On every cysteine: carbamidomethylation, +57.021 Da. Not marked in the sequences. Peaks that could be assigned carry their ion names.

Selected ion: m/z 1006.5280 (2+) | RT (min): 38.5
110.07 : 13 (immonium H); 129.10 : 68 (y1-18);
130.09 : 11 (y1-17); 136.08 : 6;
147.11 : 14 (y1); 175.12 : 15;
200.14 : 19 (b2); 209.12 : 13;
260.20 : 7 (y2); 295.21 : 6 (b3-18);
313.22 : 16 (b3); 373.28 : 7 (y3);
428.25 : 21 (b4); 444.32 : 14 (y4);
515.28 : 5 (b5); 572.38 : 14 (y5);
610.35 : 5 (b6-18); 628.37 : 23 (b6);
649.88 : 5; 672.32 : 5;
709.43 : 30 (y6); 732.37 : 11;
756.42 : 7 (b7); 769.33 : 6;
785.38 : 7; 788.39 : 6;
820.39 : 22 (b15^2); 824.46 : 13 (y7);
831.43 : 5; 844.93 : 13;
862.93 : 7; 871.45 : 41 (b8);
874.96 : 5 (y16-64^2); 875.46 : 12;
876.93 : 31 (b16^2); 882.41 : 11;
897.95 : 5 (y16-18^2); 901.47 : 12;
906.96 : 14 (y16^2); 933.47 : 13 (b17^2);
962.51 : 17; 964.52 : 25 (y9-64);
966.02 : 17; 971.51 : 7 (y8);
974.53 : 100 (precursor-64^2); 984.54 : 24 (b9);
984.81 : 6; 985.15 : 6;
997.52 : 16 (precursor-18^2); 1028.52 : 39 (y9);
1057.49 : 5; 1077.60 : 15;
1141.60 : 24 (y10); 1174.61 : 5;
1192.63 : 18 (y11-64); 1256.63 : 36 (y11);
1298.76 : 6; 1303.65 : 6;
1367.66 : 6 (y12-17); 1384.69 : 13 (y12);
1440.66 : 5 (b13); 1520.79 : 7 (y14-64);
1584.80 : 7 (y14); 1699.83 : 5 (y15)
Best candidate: AKLDSLQDIGM(+15.99)DHQALLK [99%]
Molecular formula: C86H146N24O29S | Calculated monoisotopic mass: 2011.0408 Da | Mass error: +0.3 ppm | Bonds covered: 16 of 17 | Protein: Nucleobindin-2 (NUCB2, P80303) | Residues: 120-137 | Species: Homo sapiens | Order not shown by the fragments: A1-K2

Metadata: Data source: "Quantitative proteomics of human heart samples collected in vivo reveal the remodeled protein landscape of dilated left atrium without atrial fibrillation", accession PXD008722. Species sampled: Homo sapiens. The protease used was trypsin. Precursors were fragmented using HCD; instrument: Q Exactive.